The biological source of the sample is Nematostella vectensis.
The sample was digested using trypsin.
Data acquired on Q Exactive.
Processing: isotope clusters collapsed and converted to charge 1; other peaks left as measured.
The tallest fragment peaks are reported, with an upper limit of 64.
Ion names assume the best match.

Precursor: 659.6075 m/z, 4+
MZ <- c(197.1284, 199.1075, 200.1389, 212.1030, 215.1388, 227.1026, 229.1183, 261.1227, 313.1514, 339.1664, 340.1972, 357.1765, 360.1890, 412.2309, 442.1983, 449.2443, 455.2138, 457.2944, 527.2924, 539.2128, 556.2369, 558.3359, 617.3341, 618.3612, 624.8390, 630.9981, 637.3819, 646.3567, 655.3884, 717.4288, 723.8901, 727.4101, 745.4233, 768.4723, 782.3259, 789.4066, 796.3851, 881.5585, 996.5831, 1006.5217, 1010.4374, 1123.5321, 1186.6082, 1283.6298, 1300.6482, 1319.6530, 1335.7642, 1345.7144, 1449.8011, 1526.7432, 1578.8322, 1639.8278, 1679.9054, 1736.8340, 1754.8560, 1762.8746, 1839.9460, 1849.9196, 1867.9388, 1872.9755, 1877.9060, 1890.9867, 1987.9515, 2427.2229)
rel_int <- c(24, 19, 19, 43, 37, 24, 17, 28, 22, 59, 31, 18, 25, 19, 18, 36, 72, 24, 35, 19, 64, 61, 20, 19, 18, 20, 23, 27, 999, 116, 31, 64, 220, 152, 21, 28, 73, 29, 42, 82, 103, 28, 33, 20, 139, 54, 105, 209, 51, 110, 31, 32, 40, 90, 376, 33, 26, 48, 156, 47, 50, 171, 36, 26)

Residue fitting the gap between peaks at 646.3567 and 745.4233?
Here the gap is 99.0666, a match for valine (V) with its residue mass of 99.0684.

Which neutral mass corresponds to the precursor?
First m/z − 1.00728, then × 4: 2634.401 Da.

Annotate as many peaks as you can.
y6	655.39
b15	1754.86
b6	745.42
y17	1890.99
b16	1867.94
y7	768.47
b11	1300.65
a6	717.43
b13	1526.74
y12	1335.76
b15-18	1736.83
internal-PELD	455.21
b6-18	727.41
internal-PNTEN	556.24
y5	558.34
y13	1449.80
b16-18	1849.92
y17-18	1872.98
internal-PN	212.10
y9	996.58
y15	1679.91
b10	1186.61
b14	1639.83
y14	1578.83
y8	881.56
internal-PY	261.12
b5	646.36
a16	1839.95
internal-PYV	360.19
internal-EP	227.10
internal-VP	197.13
y6-18	637.38
internal-PNT	313.15
y17^3	631.00
b11-17	1283.63
internal-PTGR	412.23
a5	618.36
internal-PT	199.11
internal-LD	229.12

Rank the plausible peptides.
KKEPYVPNTENPELDILPTGRPK - confident

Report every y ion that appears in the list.
y5, y6, y7, y8, y9, y12, y13, y14, y15 and y17.

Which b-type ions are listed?
b5, b6, b10, b11, b13, b14, b15 and b16.

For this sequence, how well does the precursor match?
By calculation the m/z is 659.6077, which means an error of -0.3 ppm.

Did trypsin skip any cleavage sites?
2; cleavage was missed after K1 and K2.